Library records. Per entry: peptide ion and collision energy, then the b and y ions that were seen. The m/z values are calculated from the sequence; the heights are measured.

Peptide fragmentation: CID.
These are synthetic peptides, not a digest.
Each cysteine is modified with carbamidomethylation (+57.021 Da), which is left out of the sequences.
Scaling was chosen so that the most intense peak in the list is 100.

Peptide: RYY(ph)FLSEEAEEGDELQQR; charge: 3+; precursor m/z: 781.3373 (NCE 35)
303.18 16 y2
412.18 1 b5++
423.21 1 y7++
431.24 42 y3
455.70 2 b6++
487.73 6 y8++
520.22 1 b7++
544.32 28 y4
552.25 4 y9++
563.20 2 b3
584.74 11 b8++
587.77 5 y10++
620.26 16 b9++
652.29 4 y11++
673.36 13 y5
684.78 29 b10++
710.27 4 b4
716.81 4 y12++
749.30 34 b11++
760.33 11 y13++
788.39 9 y6
823.35 14 b5
835.32 18 b13++
845.41 47 y7
899.85 56 b14++
910.39 4 b6
956.39 100 b15++
974.45 16 y8
1011.92 14 y16++
1020.42 71 b16++
1039.43 9 b7
1084.45 42 b17++
1103.50 9 y9
1168.47 12 b8
1174.53 3 y10
1239.51 10 b9
1368.55 6 b10
1497.59 1 b11

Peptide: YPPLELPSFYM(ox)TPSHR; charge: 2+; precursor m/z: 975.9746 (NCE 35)
471.26 3 b4
496.26 5 y4
597.31 4 y5
600.30 12 b5
619.78 2 y10++
676.33 2 y11++
713.39 42 b6
740.85 2 y12++
744.35 5 y6
797.39 4 y13++
810.44 3 b7
845.92 20 y14++
888.92 2 b15++
894.44 45 y15++
897.47 2 b8
907.41 9 y7
1044.54 3 b9
1054.48 4 y8
1141.51 4 y9
1207.60 2 b10
1238.56 100 y10
1351.65 23 y11
1354.64 5 b11
1455.69 3 b12
1480.69 7 y12
1593.77 4 y13
1690.83 17 y14
1776.83 2 b15

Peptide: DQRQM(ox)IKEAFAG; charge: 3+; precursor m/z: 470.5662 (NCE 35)
147.08 5 y2
244.09 6 b2
338.15 2 b5++
394.69 1 b6++
400.19 3 b3
441.72 2 y8++
458.74 8 b7++
528.25 1 b4
558.78 5 b9++
583.80 4 y10++
622.32 2 y6
632.31 100 b10++
667.83 79 b11++
675.29 1 b5
788.37 8 b6

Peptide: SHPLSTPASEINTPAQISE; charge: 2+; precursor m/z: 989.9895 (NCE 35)
348.18 1 y3
435.24 5 b4
476.24 5 y4
504.24 1 b10++
522.27 3 b5
547.27 1 y5
617.81 2 b12++
623.31 9 b6
644.33 67 y6
668.33 2 b13++
720.37 2 b7
745.37 23 y7
752.38 2 b15++
791.40 9 b8
816.40 38 b16++
859.42 31 y8
872.95 100 b17++
878.44 5 b9
916.46 36 b18++
972.50 10 y9
1007.48 15 b10
1101.54 4 y10
1120.56 37 b11
1188.57 6 y11
1234.61 29 b12
1335.65 90 b13
1356.66 21 y13
1432.71 1 b14
1457.71 3 y14
1503.74 10 b15
1544.74 2 y15
1631.80 5 b16
1754.88 2 y17

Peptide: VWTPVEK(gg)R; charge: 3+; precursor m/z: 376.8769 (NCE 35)
175.12 2 y1
209.13 2 y2++
273.65 6 y3++
286.15 33 b2
323.19 2 y4++
371.71 12 y5++
387.20 5 b3
417.26 19 y2
422.24 100 y6++
477.76 1 b7++
484.26 5 b4
515.28 25 y7++
546.30 32 y3
583.32 7 b5
645.37 2 y4
742.42 3 y5

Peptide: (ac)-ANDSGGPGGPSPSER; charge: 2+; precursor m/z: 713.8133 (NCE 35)
304.16 3 y2
343.12 10 b3
391.19 3 y3
430.16 14 b4
442.22 3 y9++
470.73 8 y10++
487.18 8 b5
488.25 100 y4
499.24 2 y11++
542.75 11 y12++
544.20 30 b6
575.28 3 y5
600.27 23 y13++
641.25 3 b7
657.29 42 y14++
672.33 73 y6
698.27 23 b8
729.35 46 y7
755.30 40 b9
786.37 4 y8
852.35 2 b10
883.43 67 y9
939.38 44 b11
940.45 41 y10
997.47 25 y11
1036.43 1 b12
1084.50 9 y12
1123.47 5 b13
1199.53 2 y13
1252.51 5 b14

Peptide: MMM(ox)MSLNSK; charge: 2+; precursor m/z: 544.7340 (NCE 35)
234.14 17 y2
263.09 21 b2
348.19 21 y3
410.12 40 b3
413.69 31 y7++
461.27 17 y4
479.21 36 y8++
548.30 2 y5
628.20 7 b5
679.34 57 y6
741.28 10 b6
826.38 100 y7
855.32 14 b7
942.36 7 b8
957.42 21 y8

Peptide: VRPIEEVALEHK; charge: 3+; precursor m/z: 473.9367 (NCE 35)
147.11 2 y1
256.18 7 b2
263.65 4 y4++
284.17 14 y2
298.18 8 b5++
299.17 21 y5++
348.71 28 y6++
353.23 2 b3
362.70 22 b6++
412.24 29 b7++
413.21 27 y3
447.76 15 b8++
466.31 15 b4
504.30 4 b9++
526.30 51 y4
568.82 3 b10++
582.82 9 y10++
595.36 28 b5
597.34 100 y5
637.35 19 b11++
660.87 1 y11++
696.40 20 y6
724.40 82 b6
823.47 19 b7
825.45 9 y7
894.50 9 b8
1136.63 2 b10

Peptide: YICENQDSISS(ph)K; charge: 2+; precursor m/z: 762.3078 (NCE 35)
277.15 12 b2
314.11 4 y2
401.14 9 y3
437.19 17 b3
514.23 6 y4
566.23 47 b4
601.26 21 y5
624.23 100 y10++
680.27 12 b5
716.29 22 y6
808.33 7 b6
844.34 1 y7
923.36 13 b7
958.39 27 y8
1010.39 3 b8
1087.43 14 y9
1123.47 17 b9
1210.50 2 b10
1247.46 29 y10

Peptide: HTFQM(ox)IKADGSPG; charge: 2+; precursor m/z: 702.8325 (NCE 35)
239.11 19 b2
260.12 8 y3
317.15 6 y4
372.70 4 y8++
386.18 8 b3
387.68 2 b6++
432.17 8 y5
487.25 4 b8++
503.21 30 y6
510.24 8 y10++
514.24 34 b4
544.76 53 b9++
573.27 11 b10++
583.78 4 y11++
616.79 81 b11++
631.30 36 y7
634.30 8 y12++
661.28 36 b5
665.32 28 b12++
744.39 11 y8
774.36 100 b6
891.42 11 y9
902.46 21 b7
973.49 9 b8
1019.48 11 y10
1088.52 25 b9
1145.54 11 b10
1166.55 53 y11
1232.57 98 b11
1267.60 15 y12

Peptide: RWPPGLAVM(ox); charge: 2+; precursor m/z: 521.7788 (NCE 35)
166.05 27 y1
265.12 23 y2
269.15 5 b4++
336.16 15 y3
343.19 31 b2
354.20 2 b6++
389.72 14 b7++
439.26 38 b8++
440.24 8 b3
449.24 3 y4
506.26 100 y5
537.29 1 b4
594.31 3 b5
603.32 10 y6
700.37 37 y7
707.40 24 b6
778.44 38 b7
877.50 73 b8

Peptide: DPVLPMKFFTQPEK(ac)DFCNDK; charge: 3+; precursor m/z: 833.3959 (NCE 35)
312.16 8 b3
425.24 13 b4
536.21 2 y4
588.81 2 b10++
597.76 23 y9++
652.84 6 b11++
653.33 6 b6
661.79 2 y10++
683.28 3 y5
712.31 5 y11++
765.89 1 b13++
798.31 6 y6
850.94 2 b14++
908.45 2 b15++
923.43 1 y14++
968.41 3 y7
981.99 2 b16++
1037.47 100 y16++
1075.56 2 b9
1094.02 18 y17++
1097.46 2 y8
1119.02 2 b18++
1143.55 3 y18++
1176.61 4 b10
1194.51 21 y9
1304.67 11 b11

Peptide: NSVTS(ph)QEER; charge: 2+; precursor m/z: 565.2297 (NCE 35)
175.12 5 y1
202.08 4 b2
301.15 16 b3
304.16 6 y2
364.63 1 y5++
402.20 7 b4
415.16 4 y6++
433.20 6 y3
464.69 5 y7++
508.21 100 y8++
728.26 13 y5
826.30 3 b7
829.31 30 y6
928.38 15 y7
955.34 3 b8